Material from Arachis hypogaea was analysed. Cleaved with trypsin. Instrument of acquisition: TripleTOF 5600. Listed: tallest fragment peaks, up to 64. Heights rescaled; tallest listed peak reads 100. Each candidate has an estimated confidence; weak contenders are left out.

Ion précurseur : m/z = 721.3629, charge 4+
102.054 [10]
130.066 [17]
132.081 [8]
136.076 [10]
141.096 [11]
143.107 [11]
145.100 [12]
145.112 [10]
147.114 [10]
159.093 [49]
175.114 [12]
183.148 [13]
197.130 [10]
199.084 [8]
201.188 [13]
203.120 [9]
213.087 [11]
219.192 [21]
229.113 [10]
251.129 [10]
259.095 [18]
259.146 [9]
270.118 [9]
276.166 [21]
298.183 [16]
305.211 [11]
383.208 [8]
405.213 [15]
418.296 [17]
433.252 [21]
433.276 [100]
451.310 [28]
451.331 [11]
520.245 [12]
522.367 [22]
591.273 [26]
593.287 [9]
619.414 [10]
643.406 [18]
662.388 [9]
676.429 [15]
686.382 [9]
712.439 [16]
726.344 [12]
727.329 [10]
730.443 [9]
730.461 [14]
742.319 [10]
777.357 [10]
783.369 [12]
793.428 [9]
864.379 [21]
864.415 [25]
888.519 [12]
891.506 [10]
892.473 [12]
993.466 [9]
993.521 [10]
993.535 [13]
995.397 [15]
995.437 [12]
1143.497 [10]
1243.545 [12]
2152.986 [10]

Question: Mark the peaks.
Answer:
y2 +TR 276.166
y3 +E 405.213
y4 +D 520.245
y5 +A 591.273
y6 +W 777.357
y7 +S 864.379
y8 +M 995.437
y10 +TF 1243.545
y19 2152.986
b1 +[+304.2054]-Q 433.276
b3 +PL 643.406
b4 +S 730.443
b4-H2O 712.439
imm. E 102.054
imm. W 159.093

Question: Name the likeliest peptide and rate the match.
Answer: [+304.2054]-QPLSPPTLSDDLATFMSWADETR, very strong

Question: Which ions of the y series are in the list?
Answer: y2, y3, y4, y5, y6, y7, y8, y10 and y19.